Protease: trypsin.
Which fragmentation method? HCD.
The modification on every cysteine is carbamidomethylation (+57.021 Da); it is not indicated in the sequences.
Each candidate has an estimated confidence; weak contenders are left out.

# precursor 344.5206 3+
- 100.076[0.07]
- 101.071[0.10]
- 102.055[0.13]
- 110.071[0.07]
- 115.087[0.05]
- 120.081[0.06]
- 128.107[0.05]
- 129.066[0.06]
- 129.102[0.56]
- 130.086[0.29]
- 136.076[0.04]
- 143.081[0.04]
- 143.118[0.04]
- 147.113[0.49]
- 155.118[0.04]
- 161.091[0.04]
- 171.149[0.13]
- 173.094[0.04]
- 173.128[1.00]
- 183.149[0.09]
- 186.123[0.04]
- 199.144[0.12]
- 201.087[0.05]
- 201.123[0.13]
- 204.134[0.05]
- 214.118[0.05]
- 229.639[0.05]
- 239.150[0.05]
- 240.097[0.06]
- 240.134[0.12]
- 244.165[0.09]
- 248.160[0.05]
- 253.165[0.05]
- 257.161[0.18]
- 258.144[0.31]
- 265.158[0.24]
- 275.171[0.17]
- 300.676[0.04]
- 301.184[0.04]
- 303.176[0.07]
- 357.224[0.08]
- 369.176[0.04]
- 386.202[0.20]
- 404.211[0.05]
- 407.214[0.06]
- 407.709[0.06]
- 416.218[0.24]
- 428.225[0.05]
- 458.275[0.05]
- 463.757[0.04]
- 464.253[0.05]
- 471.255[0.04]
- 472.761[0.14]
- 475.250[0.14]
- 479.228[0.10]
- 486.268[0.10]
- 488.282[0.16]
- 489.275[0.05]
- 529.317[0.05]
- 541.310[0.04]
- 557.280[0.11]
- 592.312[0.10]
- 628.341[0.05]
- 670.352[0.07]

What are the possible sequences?
SLREAAEQK
Confidence in the match: very high
Other contenders: n/a

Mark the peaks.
{"y1": 147.113, "y2": 275.171, "y3": 404.211, "y4": 475.250, "y7(2+)": 416.218, "y8(2+)": 472.761, "b2": 201.123, "b3": 357.224, "b4": 486.268, "b6": 628.341, "y1-H2O": 129.102, "y1-NH3": 130.086, "y2-H2O": 257.161, "y2-NH3": 258.144, "y3-H2O": 386.202, "y7-H2O(2+)": 407.214, "y7-NH3(2+)": 407.709, "y8-H2O(2+)": 463.757, "y8-NH3(2+)": 464.253, "a2": 173.128, "a4": 458.275, "int AA-CO": 115.087, "int AA": 143.081, "int EA": 201.087, "int REAA": 428.225, "immonium Q": 101.071, "immonium E": 102.055}